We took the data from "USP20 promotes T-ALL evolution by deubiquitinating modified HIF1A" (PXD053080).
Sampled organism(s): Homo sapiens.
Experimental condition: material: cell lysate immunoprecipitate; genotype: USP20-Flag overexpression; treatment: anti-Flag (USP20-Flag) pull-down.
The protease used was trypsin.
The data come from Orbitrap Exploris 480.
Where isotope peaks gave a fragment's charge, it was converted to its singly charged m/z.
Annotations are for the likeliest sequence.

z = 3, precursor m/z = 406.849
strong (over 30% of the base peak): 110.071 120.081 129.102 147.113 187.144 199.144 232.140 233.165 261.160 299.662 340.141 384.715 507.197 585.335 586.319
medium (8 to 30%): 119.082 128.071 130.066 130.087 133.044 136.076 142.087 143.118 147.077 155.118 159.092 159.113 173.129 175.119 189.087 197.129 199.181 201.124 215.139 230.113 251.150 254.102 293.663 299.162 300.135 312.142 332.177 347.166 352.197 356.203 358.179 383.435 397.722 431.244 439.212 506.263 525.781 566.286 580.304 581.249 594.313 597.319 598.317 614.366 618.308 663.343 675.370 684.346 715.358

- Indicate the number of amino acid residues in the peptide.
  It has 10 residues.

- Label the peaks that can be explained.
  110.07 immonium H, 133.04 immonium C(cam), 159.09 immonium W, 175.12 y1, 189.09 b2, 232.14 y2, 254.10 y4²⁺, 300.14 b5²⁺, 347.17 y3, 507.20 y4, 581.25 b5-H2O

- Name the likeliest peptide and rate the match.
  TSHSWLC(+57.02)DGR - high

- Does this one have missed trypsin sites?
  None.

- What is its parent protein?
  Lysine-specific demethylase 3B (KDM3B, Q7LBC6), residues 1380 to 1389.

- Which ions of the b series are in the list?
  b2 and b5.